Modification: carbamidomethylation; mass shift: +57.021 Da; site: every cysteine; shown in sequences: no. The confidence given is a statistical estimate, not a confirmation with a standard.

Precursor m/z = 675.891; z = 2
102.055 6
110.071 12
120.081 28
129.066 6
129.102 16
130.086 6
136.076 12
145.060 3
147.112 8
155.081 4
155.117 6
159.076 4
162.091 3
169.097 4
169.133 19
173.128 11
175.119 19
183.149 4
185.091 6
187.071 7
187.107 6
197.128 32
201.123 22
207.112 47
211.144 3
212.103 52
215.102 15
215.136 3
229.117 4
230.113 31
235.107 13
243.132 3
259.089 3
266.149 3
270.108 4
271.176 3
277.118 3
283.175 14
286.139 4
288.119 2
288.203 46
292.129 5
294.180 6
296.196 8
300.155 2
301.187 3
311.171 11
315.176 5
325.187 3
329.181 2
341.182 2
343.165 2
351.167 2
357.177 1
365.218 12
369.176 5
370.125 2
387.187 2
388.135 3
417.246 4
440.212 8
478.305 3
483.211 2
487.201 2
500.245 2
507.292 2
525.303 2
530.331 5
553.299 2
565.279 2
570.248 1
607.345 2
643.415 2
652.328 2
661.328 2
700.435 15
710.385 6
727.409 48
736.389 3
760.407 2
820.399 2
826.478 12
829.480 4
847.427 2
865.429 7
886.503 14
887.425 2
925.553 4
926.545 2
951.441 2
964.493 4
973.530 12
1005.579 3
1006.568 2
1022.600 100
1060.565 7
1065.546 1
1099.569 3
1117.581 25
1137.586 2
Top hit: GATVPVVPINDLR
How sure: 99%
Other possibilities: none found
Chemical formula: C60H103N17O18; Monoisotopic mass: 1349.7667 Da; Explained intensity: 42%; Bonds covered: 8 of 12; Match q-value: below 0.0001; Species: Schistosoma mansoni; Residues whose order the peaks leave open: G1-A2, P8-D11
Ion assignments:
b2 129.066
y1 175.119
b3-H2O 212.103
b3 230.113
y2-NH3 271.176
y2 288.203
int(VPV) 296.196
a4 301.187
b4-H2O 311.171
int(PIN) 325.187
b4 329.181
int(PIND) 440.212
y4-NH3 500.245
b6-H2O 507.292
b6 525.303
int(PINDL) 553.299
y6-NH3 710.385
y6 727.409
y7 826.478
y8 925.553
y9-NH3 1005.579
y9 1022.600

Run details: Sample species: Schistosoma mansoni. Recorded for this sample: material: male head; time: adult, 45 days after mouse infection; sex: male. Protein digestion was performed with trypsin.